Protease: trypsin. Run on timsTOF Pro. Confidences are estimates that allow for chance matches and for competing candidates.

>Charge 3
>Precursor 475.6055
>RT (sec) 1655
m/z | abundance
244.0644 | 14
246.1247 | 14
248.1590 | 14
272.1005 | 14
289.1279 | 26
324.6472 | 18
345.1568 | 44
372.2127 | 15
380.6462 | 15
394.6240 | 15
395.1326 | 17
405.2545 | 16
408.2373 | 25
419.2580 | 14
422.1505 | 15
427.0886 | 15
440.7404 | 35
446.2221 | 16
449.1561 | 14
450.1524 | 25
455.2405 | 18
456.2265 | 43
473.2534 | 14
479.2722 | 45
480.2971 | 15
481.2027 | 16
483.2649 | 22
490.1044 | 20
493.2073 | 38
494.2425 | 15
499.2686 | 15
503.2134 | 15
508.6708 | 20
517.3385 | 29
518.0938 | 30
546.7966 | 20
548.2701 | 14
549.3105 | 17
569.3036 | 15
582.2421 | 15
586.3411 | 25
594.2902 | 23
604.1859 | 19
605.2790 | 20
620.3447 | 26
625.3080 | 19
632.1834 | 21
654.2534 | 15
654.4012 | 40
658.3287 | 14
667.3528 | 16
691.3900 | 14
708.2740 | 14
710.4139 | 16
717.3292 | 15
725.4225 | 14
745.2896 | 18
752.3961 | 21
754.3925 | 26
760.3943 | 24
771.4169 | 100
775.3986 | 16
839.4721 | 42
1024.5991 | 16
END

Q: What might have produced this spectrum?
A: KC(+57.02)IALNAHLASVK, 0.99

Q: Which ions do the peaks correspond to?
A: 517.34 is y5, 654.40 is y6, 725.42 is y7, 839.47 is y8, 289.13 is b2, 473.25 is b4, 586.34 is b5, 771.42 is b7, 546.80 is b10 2+, 455.24 is b4-H2O, 456.23 is b4-NH3, 569.30 is b5-NH3, 754.39 is b7-NH3, 446.22 is b8-NH3 2+, 345.16 is int(C(+57.02)IA)

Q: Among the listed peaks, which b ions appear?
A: b2, b4, b5, b7 and b10.

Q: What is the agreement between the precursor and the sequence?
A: The calculated m/z is 475.6063, so the error is -1.6 ppm.

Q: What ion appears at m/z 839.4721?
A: m/z 839.4721 represents y8, namely the last 8 residues (NAHLASVK), charge 1+.